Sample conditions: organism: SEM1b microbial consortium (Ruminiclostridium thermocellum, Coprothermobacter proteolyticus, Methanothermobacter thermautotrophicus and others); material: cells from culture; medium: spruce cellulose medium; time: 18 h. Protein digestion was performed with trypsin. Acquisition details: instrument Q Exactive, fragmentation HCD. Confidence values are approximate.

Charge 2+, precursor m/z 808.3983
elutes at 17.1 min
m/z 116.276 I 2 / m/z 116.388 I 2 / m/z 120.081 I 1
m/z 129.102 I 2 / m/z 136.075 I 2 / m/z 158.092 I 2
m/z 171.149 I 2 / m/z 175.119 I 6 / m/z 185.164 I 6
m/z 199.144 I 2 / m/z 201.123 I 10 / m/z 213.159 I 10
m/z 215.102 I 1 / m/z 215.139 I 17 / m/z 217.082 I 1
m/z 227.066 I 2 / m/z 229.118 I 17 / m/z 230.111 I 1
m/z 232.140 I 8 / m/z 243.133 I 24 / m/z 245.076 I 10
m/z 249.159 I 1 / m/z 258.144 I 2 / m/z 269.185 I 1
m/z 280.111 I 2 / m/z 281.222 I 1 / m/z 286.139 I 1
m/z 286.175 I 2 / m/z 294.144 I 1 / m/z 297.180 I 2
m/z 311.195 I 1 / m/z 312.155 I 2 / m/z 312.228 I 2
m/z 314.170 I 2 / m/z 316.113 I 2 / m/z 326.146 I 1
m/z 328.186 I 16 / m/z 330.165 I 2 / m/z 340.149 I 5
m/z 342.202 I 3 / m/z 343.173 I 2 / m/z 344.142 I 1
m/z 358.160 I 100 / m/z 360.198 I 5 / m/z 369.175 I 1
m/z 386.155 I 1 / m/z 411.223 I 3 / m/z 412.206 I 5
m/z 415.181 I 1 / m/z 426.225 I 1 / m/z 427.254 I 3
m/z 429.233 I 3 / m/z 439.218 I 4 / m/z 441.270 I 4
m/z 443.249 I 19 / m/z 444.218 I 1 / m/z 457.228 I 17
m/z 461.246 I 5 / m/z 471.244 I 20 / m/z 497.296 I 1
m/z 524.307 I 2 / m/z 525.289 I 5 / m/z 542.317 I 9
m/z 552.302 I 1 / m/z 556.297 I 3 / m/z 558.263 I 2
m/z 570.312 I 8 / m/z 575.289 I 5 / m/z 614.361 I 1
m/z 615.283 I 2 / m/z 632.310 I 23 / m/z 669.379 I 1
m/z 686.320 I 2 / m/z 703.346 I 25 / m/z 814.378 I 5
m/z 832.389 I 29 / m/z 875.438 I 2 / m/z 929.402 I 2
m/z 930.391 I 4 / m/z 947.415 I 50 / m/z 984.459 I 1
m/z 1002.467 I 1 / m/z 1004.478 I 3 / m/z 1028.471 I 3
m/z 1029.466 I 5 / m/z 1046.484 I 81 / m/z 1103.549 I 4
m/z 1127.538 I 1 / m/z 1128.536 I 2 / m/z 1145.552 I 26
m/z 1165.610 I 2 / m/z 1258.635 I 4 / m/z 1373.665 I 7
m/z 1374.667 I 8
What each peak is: y1 +R 175.119, y2 +G 232.140, y3 +Q 360.198, y4 +T 461.246, y5 +N 575.289, y6 +G 632.310, y7 +A 703.346, y8 +E 832.389, y9 +D 947.415, y10 +V 1046.484, y11 +V 1145.552, y12 +L 1258.635, y13 +D 1373.665, b2 +LE 243.133, b3 +D 358.160, b4 +L 471.244, b5 +V 570.312, b6 +V 669.379, y1-NH3 158.092, y3-NH3 343.173, y4-NH3 444.218, y5-NH3 558.263, y6-NH3 615.283, y7-NH3 686.320, y8-H2O 814.378, y9-H2O 929.402, y9-NH3 930.391, y10-H2O 1028.471, y10-NH3 1029.466, y11-H2O 1127.538, y11-NH3 1128.536, b3-H2O 340.149, b5-H2O 552.302, a2 215.139, a3 330.165, a4 443.249, a5 542.317, internal VV-CO 171.149, internal LV-CO 185.164, internal VV 199.144, internal DL-CO 201.123, internal LV 213.159, internal VD 215.102, internal ED-CO 217.082, internal ED-H2O 227.066, internal DL 229.118, internal TQ 230.111, internal ED 245.076, internal LVV 312.228, internal VVD 314.170, internal DEA 316.113, internal DLV 328.186, internal VDE 344.142, internal VDEA 415.181, internal DLVV 427.254, internal EDLV 457.228, y13 iso1 1374.667
Likeliest peptide: LEDLVVDEAGNTQGR (prob. 0.99)
Precursor mass error: -1.8 ppm
Bond coverage: 13 of 14
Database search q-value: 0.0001
Order taken from the database: L1-E2